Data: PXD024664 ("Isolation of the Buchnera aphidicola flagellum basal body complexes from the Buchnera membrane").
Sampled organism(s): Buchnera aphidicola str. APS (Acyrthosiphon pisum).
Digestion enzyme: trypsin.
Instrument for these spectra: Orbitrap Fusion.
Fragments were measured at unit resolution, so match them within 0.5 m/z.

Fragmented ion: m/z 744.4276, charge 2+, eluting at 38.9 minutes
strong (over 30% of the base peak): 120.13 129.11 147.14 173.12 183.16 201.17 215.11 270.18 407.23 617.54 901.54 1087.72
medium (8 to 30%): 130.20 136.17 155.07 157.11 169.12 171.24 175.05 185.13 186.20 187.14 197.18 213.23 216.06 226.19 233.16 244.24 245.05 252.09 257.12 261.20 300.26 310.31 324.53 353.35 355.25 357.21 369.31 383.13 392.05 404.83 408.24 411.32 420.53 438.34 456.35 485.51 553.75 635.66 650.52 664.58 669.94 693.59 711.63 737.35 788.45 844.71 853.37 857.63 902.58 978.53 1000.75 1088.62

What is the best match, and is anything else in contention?
ISSISVGGGLPIPYK (99%)

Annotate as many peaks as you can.
901.54: y9, 407.23: y3, 129.11: y1-H2O, 270.18: b3-H2O, 1087.72: y11, 173.12: a2, 147.14: y1, 201.17: b2, 183.16: b2-H2O, 617.54: y5, 844.71: y8, 136.17: Imm-Y, 1000.75: y10, 902.58: y9 isotope, 1088.62: y11 isotope, 310.31: y2, 408.24: y3 isotope

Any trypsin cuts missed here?
Missed cleavages: none.